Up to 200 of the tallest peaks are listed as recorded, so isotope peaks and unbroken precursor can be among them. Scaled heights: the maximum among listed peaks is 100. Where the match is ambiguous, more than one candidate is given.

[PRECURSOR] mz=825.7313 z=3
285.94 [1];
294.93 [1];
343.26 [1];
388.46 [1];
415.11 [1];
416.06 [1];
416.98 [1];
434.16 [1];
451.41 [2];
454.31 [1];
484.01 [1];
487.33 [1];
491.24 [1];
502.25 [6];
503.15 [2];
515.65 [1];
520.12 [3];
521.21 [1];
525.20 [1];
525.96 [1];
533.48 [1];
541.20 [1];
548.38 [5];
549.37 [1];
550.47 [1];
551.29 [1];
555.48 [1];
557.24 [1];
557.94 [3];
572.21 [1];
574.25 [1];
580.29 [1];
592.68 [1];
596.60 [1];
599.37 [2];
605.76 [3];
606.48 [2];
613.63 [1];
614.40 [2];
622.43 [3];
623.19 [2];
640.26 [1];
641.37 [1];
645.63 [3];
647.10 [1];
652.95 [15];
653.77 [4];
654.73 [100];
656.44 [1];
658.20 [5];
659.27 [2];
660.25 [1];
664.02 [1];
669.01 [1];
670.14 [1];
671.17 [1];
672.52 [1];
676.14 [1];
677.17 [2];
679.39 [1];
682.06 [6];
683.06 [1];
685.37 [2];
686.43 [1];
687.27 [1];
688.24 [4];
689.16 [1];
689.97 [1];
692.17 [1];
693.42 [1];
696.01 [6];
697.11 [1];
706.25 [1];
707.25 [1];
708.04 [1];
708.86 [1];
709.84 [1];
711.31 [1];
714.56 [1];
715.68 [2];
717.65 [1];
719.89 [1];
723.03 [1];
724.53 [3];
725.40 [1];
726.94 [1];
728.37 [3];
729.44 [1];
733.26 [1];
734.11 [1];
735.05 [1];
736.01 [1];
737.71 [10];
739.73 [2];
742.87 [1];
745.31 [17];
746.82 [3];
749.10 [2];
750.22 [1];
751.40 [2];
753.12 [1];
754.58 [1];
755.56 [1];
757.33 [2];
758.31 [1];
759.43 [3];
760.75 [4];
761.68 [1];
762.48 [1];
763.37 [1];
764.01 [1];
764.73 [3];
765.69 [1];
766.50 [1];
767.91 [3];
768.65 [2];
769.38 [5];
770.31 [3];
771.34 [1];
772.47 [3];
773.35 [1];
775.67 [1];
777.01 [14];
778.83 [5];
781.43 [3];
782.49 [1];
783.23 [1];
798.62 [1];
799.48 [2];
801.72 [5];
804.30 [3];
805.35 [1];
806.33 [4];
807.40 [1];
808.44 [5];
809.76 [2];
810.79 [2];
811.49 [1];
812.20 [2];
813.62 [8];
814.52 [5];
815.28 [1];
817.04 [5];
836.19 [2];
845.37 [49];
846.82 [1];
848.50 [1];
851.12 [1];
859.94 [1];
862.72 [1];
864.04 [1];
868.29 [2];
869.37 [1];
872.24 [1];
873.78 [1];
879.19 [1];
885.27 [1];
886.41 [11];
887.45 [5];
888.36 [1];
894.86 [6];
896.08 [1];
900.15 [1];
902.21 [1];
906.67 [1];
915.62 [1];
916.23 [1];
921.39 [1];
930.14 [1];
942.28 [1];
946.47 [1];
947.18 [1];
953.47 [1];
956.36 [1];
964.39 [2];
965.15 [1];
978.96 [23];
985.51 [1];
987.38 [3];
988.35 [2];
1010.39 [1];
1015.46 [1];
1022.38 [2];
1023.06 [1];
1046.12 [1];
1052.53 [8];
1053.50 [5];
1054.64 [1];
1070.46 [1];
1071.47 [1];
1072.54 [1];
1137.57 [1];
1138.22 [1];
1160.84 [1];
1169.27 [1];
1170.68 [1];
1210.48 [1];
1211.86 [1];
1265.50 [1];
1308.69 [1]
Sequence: (+42.01)-SSDTSPAVVTT(+79.97)PPPPSM(+15.99)PHK(+304.21) (98%)
Monoisotopic mass: 2474.1725 Da | Precursor error: -0.2 ppm | Intensity explained: 51% | Bonds covered: 6 of 19 | From protein: Gamma-adducin (Add3, Q9QYB5) | Protein's organism: Mus musculus | Precursor neutral mass: 2474.172 Da
What each peak is: [(654.73, "y9²⁺"), (745.31, "y10²⁺"), (978.96, "y15²⁺"), (652.95, "y15³⁺"), (520.12, "b5"), (688.24, "b7"), (886.41, "b9"), (987.38, "b10"), (778.83, "b15²⁺"), (696.01, "y10-H3PO4²⁺"), (777.01, "y19-H2O³⁺"), (502.25, "b5-H2O"), (769.38, "b8-H2O"), (813.62, "b16-H2O²⁺"), (845.37, "y12²⁺ or y13-H3PO4²⁺"), (503.15, "b5-H2O iso1"), (521.21, "b5 iso1"), (689.16, "b7 iso1"), (887.45, "b9 iso1"), (988.35, "b10 iso1")]

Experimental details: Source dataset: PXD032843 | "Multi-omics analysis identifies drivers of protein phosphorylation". The sample analysed here came from Mus musculus. The sample: strain: Collaborative Cross strains (mixed in multiplex); material: kidney; treatment: fasted 6 hours; extract: Fe-NTA phosphopeptide enrichment; multiplexed samples: male and female mice of 58 Collaborative Cross strains plus pooled reference. Proteolysis was carried out with Lys-C. Fragmentation was carried out by CID. Fragments were measured at unit resolution, so match them within 0.5 m/z.